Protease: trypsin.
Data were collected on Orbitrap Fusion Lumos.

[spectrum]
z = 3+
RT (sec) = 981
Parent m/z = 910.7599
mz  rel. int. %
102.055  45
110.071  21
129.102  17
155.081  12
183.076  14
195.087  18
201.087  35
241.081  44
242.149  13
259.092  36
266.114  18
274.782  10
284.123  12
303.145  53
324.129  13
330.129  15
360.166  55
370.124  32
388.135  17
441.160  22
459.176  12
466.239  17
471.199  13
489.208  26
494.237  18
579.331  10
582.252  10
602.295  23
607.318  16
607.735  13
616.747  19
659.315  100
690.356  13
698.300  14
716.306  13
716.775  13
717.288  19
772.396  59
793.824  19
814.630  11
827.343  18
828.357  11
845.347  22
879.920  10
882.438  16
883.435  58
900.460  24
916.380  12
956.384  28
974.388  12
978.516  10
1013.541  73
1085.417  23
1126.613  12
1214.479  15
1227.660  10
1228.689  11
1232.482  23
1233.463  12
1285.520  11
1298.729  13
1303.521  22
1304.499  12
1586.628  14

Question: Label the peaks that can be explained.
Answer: 303.145 y2 +HF; 360.166 y3 +G; 489.208 y4 +E; 602.295 y5 +L; 659.315 y6 +G; 772.396 y7 +L; 900.460 y8 +Q; 1013.541 y9 +L; 1126.613 y10 +L; 1227.660 y11 +T; 1298.729 y12 +A; 259.092 b2 +EE; 388.135 b3 +E; 459.176 b4 +A; 716.306 b6 +KE; 845.347 b7 +E; 974.388 b8 +E; 1232.482 b10 +EE; 616.747 b10++; 1303.521 b11 +A; 716.775 b12++ +E; 471.199 y4-H2O; 882.438 y8-H2O; 883.435 y8-NH3; 241.081 b2-H2O; 370.124 b3-H2O; 441.160 b4-H2O; 698.300 b6-H2O; 827.343 b7-H2O; 956.384 b8-H2O; 1085.417 b9-H2O; 1214.479 b10-H2O; 607.735 b10-H2O++; 1285.520 b11-H2O; 1586.628 b14-H2O; 793.824 b14-H2O++; 102.055 a1; 183.076 int EA-H2O; 195.087 int GH; 201.087 int EA; 242.149 int LQ; 324.129 int EGH; 330.129 int EEA; 110.071 imm(H)

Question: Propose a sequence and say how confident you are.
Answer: EEEAKEEEEEAEATLLQLGLEGHF (confidence 99%)

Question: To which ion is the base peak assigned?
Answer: For m/z 659.315, the assignment is y6: the last 6 residues (GLEGHF), charge 1+.

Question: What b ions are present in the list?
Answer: b2, b3, b4, b6, b7, b8, b10, b11 and b12.